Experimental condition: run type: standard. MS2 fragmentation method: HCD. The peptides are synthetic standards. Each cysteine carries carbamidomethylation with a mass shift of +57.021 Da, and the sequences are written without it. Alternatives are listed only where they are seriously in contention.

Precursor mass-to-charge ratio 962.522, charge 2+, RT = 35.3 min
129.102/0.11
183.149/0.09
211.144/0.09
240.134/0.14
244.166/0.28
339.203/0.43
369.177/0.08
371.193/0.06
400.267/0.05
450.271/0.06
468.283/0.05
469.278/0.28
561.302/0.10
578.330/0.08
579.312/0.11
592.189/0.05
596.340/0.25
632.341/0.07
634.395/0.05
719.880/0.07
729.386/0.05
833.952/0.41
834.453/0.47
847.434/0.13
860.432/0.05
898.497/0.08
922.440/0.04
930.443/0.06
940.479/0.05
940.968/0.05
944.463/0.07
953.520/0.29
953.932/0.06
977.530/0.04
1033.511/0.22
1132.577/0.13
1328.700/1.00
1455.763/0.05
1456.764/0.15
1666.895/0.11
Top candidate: EKPLQPVVWSQYPQPK [near certain]
Calculated monoisotopic mass: 1923.0254 Da
Measured neutral mass: 1923.029 Da
Stretches of unproven order: E1-K2, P3-L4, P6-V7, S10-Q11, P13-Q14, P15-K16
Identified fragments:
244.166	y2
469.278	y4
632.341	y5
847.434	y7
1033.511	y8
1132.577	y9
1328.700	y11
1456.764	y12
1666.895	y14
833.952	y14++
468.283	b4
596.340	b5
1455.763	b12
129.102	y1-H2O
240.134	b2-H2O
450.271	b4-H2O
578.330	b5-H2O
579.312	b5-NH3
953.520	precursor-H2O++
183.149	internal PL-CO
211.144	internal PL
339.203	internal PLQ
634.395	internal PLQPVV
834.453	y14++ iso1